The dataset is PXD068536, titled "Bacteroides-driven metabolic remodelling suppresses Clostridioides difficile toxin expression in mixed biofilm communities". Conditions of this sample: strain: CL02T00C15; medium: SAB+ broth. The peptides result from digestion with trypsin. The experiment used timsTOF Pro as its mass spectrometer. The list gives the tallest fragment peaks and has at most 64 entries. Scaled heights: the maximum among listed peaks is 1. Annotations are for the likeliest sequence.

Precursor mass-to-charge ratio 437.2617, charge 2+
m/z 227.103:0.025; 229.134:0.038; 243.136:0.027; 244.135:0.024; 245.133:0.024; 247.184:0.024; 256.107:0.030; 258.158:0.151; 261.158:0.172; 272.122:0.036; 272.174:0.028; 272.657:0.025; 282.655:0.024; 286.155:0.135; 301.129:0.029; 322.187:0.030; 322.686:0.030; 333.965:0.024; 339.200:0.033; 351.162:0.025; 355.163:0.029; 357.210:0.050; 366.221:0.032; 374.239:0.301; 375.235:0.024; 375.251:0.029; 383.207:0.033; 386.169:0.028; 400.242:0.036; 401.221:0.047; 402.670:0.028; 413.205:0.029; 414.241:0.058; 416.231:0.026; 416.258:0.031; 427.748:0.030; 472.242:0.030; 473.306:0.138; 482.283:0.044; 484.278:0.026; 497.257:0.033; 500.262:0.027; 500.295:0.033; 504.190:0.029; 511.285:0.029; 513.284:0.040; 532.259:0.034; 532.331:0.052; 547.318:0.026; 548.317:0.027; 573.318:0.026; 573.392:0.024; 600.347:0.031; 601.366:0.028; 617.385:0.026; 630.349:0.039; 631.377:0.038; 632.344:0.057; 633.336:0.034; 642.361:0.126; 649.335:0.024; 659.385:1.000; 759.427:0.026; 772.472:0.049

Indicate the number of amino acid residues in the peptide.
7 residues in total.

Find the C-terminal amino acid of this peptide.
K, lysine.

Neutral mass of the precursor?
The expression (m/z − 1.00728) × 2 evaluates to 872.509 Da.

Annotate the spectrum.
261.158  y2 +NK
374.239  y3 +L
473.306  y4 +V
659.385  y5 +W
772.472  y6 +I
401.221  b3 +TIW
500.295  b4 +V
357.210  y3-NH3
642.361  y5-NH3
383.207  b3-H2O
482.283  b4-H2O
258.158  internal WV-CO
286.155  internal WV
513.284  internal WVLN

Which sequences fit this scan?
TIWVLNK (prob. 99%)

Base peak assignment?
Ion: y5. m/z: 659.385. Corresponds to the last 5 residues (WVLNK), charge 1+.